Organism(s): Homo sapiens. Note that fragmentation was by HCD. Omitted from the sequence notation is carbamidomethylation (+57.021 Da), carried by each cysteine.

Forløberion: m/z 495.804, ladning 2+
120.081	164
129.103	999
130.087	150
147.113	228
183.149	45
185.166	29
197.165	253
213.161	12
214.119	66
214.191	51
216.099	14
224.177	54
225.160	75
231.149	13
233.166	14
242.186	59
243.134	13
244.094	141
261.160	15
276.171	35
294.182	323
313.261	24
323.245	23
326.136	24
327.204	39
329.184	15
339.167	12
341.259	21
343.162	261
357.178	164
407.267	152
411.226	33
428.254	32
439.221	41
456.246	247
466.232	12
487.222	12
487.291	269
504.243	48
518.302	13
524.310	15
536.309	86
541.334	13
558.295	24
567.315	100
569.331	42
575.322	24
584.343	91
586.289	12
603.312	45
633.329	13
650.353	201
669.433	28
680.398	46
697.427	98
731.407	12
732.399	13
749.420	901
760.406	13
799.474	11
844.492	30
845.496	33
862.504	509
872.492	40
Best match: KIVNELFK
Match confidence: almost certain, 99%
Modifications: none | Elemental formula: C47H79N11O12 | Backbone bonds with an ion: 7 of 7 | Protein: UBX domain-containing protein 2B (UBXN2B, Q14CS0) | Residues: 83-90 | Organism: Homo sapiens | Precursor neutral mass: 989.593 Da | Order not fixed by the main ion series: none
Marked peaks: [(147.113, "y1"), (294.182, "y2"), (407.267, "y3"), (536.309, "y4"), (650.353, "y5"), (749.420, "y6"), (862.504, "y7"), (242.186, "b2"), (341.259, "b3"), (584.343, "b5"), (697.427, "b6"), (844.492, "b7"), (129.103, "y1-H2O"), (130.087, "y1-NH3"), (276.171, "y2-H2O"), (518.302, "y4-H2O"), (633.329, "y5-NH3"), (731.407, "y6-H2O"), (732.399, "y6-NH3"), (224.177, "b2-H2O"), (225.160, "b2-NH3"), (323.245, "b3-H2O"), (567.315, "b5-NH3"), (680.398, "b6-NH3"), (214.191, "a2"), (313.261, "a3"), (669.433, "a6"), (487.291, "parent-NH3++"), (185.166, "int(IV-CO)"), (213.161, "int(IV)"), (214.119, "int(VN)"), (216.099, "int(NE-CO)"), (233.166, "int(LF-CO)"), (243.134, "int(EL)"), (244.094, "int(NE)"), (261.160, "int(LF)"), (327.204, "int(IVN)"), (339.167, "int(NEL-H2O)"), (343.162, "int(VNE)"), (357.178, "int(NEL)"), (456.246, "int(IVNE)"), (504.243, "int(NELF)"), (120.081, "imm. F")]